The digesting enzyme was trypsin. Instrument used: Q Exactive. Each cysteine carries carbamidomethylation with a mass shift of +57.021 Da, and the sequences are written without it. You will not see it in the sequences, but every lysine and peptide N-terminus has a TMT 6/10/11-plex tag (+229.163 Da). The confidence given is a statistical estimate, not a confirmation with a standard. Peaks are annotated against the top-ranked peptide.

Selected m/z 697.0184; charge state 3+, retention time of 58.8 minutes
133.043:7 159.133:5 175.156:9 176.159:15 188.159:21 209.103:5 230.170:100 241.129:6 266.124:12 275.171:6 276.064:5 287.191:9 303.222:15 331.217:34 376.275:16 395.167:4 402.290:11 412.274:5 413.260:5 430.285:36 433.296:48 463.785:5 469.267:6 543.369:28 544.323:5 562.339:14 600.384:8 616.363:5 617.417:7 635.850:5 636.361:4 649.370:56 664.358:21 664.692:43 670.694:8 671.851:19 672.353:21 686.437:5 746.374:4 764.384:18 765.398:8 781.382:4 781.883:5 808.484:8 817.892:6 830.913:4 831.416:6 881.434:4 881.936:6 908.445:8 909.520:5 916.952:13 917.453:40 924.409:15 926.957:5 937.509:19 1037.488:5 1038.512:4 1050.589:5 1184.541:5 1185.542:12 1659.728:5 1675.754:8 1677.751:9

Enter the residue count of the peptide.
Residue count: 14.

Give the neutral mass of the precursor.
2088.033 Da; that is (m/z − 1.00728) times 3.

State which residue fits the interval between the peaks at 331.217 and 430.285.
A gap of 99.068 fits valine (V), residue mass 99.068.

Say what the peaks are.
- y1+ +K, 376.275
- y2+ +G, 433.296
- y3+ +E, 562.339
- y4+ +S, 649.370
- b1+ +T, 331.217
- b2+ +V, 430.285
- b3+ +L, 543.369
- y3-H2O+, 544.323
- b2-H2O+, 412.274
- b6-H3PO4++, 413.260
- b10-H3PO4++, 671.851
- a1+, 303.222
- a2+, 402.290
- precursor-H3PO4+++, 664.358
- int CD, 276.064
- Imm-C(cam), 133.043
- intact tag, 230.170
- precursor-H3PO4+++ M+1, 664.692
- b10-H3PO4++ M+1, 672.353

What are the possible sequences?
1. TVLGS[Phospho]RELCDSEGK [99%]